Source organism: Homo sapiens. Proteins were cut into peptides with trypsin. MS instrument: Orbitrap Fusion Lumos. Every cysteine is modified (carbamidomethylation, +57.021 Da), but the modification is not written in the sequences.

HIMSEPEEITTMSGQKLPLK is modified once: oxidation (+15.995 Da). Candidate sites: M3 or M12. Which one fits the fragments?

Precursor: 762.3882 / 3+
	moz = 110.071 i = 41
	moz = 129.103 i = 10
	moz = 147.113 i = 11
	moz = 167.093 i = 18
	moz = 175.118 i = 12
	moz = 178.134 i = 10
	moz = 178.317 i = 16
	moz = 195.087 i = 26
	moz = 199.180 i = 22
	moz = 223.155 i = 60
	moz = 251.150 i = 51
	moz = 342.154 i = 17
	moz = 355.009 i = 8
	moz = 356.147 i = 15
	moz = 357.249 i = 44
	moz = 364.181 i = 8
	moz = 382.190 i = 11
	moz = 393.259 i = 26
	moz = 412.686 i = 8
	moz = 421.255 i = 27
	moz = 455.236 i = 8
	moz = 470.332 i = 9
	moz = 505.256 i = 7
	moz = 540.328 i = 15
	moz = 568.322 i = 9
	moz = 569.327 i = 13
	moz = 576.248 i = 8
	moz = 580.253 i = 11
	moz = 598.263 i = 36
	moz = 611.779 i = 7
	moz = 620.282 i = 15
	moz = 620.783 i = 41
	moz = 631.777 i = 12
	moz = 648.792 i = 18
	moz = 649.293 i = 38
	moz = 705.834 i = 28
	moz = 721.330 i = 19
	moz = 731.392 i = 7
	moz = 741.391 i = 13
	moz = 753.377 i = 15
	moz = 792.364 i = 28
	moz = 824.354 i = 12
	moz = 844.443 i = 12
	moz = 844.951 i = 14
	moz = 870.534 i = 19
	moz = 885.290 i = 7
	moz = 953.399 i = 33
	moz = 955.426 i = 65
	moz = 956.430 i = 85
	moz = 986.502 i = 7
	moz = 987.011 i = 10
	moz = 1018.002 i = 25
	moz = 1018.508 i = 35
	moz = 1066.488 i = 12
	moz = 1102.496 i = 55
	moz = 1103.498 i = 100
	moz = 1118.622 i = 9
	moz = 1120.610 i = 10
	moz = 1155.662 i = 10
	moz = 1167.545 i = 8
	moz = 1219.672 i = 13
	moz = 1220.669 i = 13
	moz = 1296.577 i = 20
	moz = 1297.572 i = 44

The modification is assigned to M12: HIMSEPEEITTM[Oxidation]SGQKLPLK. When tested against b5 at 598.263, b8 at 953.399 and y11 at 1219.672, the placement at M12 holds and the placement at M3 does not.

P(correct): 0.99
Fragment ions:
ion	m/z
immonium H	110.071
y1-H2O	129.103
y1	147.113
a2	223.155
b2	251.150
EPE internal	356.147
y3	357.249
b3-H2O	364.181
b3	382.190
b7(2+)	412.686
y4	470.332
b5-H2O	580.253
b5	598.263
y13(2+)	731.392
b7	824.354
y15(2+)	844.443
y15(2+) M+1	844.951
y8	870.534
b8	953.399
b17-NH3(2+)	956.430
y18(2+)	1018.002
y18(2+) M+1	1018.508
b9	1066.488
y10	1118.622
b10	1167.545
y11	1219.672
y11 M+1	1220.669